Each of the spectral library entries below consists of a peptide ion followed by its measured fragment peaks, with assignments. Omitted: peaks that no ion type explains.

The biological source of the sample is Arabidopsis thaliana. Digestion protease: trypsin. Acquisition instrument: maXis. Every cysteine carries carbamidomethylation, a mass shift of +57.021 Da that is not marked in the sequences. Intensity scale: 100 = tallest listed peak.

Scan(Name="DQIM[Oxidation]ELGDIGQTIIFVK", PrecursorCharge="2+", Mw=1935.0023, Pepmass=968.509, peak_mz=np.array([244.0926,246.1806,357.1761,390.1675,393.2491,504.2124,506.3330,615.2416,619.4155,633.2553,718.3419,720.4676,729.3132,746.3389,790.4243,803.3666,846.9659,848.5217,900.3711,905.5459,918.3886,1018.6265,1031.4718,1133.6592,1190.6788,1303.7655,1432.8085,1543.7664,1579.8412,1692.9224]), RelativeIntensity=np.array([19,8,17,17,57,25,43,9,13,44,17,12,13,54,13,12,15,13,6,100,20,16,36,23,95,31,24,13,24,6]), label=["b2","y2","b3","internal-IM[Oxidation]E","y3","b4","y4","b5-H2O","y5","b5","a6","y6","b6-NH3","b6","y14++","b7","y15++","y7","b8-H2O","y8","b8","y9","b9","y10","y11","y12","y13","b14","y14","y15"])
Confidence: 0.99

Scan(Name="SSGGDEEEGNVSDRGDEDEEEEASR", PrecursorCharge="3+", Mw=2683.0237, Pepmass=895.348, peak_mz=np.array([301.1493,462.2306,662.2180,710.2830,720.3146,791.2773,812.3183,837.3267,849.3547,889.3449,947.3837,962.3413,964.3828,1011.9111,1140.9728,1226.9694]), RelativeIntensity=np.array([32,16,22,27,19,25,100,27,20,79,93,10,27,69,23,39]), label=["internal-NVS","y4","b7","b14++","y6","b8","y14++","y23+++","y7","prec-H2O+++","y17++","b10","y8","y18++","y20++","y22++"])
Confidence: 0.99

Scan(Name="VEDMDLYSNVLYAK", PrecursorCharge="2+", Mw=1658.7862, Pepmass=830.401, peak_mz=np.array([218.1499,229.1180,245.0753,326.1323,344.1438,362.0984,381.2138,447.1887,475.1878,494.2973,572.2028,590.2106,703.2993,707.4062,794.4374,957.5029,1070.5848,1185.6124,1316.6425,1431.6846]), RelativeIntensity=np.array([10,19,7,6,50,9,34,5,14,24,6,27,13,18,66,100,41,41,12,42]), label=["y2","b2","internal-ED","b3-H2O","b3","internal-DMD","y3","a4","b4","y4","b5-H2O","b5","b6","y6","y7","y8","y9","y10","y11","y12"])
Confidence: 0.99